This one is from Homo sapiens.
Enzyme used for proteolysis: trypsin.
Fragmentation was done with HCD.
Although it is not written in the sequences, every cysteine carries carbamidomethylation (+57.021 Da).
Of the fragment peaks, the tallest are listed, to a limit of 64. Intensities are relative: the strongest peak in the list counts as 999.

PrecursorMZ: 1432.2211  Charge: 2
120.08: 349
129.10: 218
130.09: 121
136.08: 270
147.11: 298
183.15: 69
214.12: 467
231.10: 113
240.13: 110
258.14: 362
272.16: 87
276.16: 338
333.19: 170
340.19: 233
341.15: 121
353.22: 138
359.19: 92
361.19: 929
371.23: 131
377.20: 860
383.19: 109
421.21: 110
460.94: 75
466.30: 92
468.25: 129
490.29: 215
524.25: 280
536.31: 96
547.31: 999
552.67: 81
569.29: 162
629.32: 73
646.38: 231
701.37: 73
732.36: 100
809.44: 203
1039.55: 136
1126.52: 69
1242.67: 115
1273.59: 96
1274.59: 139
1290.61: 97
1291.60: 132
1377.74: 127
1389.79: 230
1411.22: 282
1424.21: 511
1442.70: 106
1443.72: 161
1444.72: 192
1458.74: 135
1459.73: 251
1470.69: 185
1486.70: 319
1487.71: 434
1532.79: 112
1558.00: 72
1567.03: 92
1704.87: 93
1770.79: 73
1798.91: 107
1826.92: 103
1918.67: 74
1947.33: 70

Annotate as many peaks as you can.
y1 147.11
y2 276.16
y3 377.20
y4 490.29
y5 547.31
y6 646.38
y7 809.44
y12 1377.74
y18^2 1039.55
b2 214.12
b3 361.19
b4 524.25
b12 1486.70
y1-H2O 129.10
y1-NH3 130.09
y2-H2O 258.14
y3-H2O 359.19
a3 333.19
internal-TE 231.10
internal-GIT 272.16
internal-PLE 340.19
internal-VGIT 371.23
internal-TYVG 421.21
internal-PLEQ 468.25
internal-PVPLE 536.31
internal-PLEQT 569.29
internal-PLEQTY 732.36
Imm-F 120.08
Imm-Y 136.08
b12 isotope 1487.71

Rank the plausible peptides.
[+43.0058]-GLFYFDNSFRPVPLEQTYVGITEK
Conf.: 0.99
Lower-ranked matches: -

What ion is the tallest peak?
Peak m/z 547.31 -> y5: the last 5 residues (GITEK), charge 1+.